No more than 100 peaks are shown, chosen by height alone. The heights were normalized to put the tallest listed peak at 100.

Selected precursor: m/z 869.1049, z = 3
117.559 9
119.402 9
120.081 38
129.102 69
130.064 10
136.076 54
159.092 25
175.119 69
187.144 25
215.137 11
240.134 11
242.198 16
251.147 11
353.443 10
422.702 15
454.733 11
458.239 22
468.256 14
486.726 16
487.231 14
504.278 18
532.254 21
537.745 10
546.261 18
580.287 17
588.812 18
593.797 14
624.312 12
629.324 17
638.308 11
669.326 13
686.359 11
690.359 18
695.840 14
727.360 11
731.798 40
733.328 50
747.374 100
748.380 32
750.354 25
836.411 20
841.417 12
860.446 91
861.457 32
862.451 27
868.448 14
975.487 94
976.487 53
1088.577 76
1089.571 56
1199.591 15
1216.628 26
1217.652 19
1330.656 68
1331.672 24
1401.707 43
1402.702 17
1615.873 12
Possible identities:
1) RIM[Oxidation]DSNKETLANQLDIGWTVER, 0.99
Mods: oxidation on M3; Monoisotopic mass: 2604.2966 Da; Share of listed intensity explained: 68%; Bond coverage: 13 of 21; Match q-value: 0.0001; Observed mass: 2604.293 Da; Order not fixed by the main ion series: R1-D4, S5-N6, K7-T9, T19-E21
Annotated peaks:
* 159.092 = W immonium
* 175.119 = y1
* 187.144 = internal TL-CO
* 215.137 = internal TL
* 242.198 = a2
* 422.702 = b7-NH3++
* 458.239 = internal IGWT
* 468.256 = b4-CH4SO
* 486.726 = b8-H2O++
* 487.231 = b8-H2O++ isotope
* 504.278 = y4
* 532.254 = b4
* 537.745 = b9-NH3++
* 546.261 = b9++
* 593.797 = b10-H2O++
* 629.324 = b11-H2O++
* 669.326 = b6-CH4SO
* 690.359 = y5
* 733.328 = b6
* 747.374 = y6
* 748.380 = y6 isotope
* 750.354 = b13-H2O++
* 860.446 = y7
* 975.487 = y8
* 976.487 = y8 isotope
* 1088.577 = y9
* 1089.571 = y9 isotope
* 1199.591 = y10-NH3
* 1216.628 = y10
* 1330.656 = y11
* 1401.707 = y12
* 1402.702 = y12 isotope

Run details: Material from Pyrococcus furiosus was analysed. His-tag pulldown on MagneHis beads from lysed cells, acetone precipitation, SDS-PAGE with 23 gel slices, in-gel trypsin digestion, C18 nanoLC, Q Exactive HF DDA Top30; Mascot-merged results per lane. Experimental condition: material: His-tag affinity eluate from cell lysate; genotype: His-tagged rpoD (RNA polymerase subunit D); treatment: pulldown bait: His-tagged RNA polymerase; time: 12 hours growth; medium: half-strength SME with yeast extract, peptone, pyruvate; setting: 95 °C, anaerobic. The digest was prepared with trypsin. MS used: Q Exactive HF.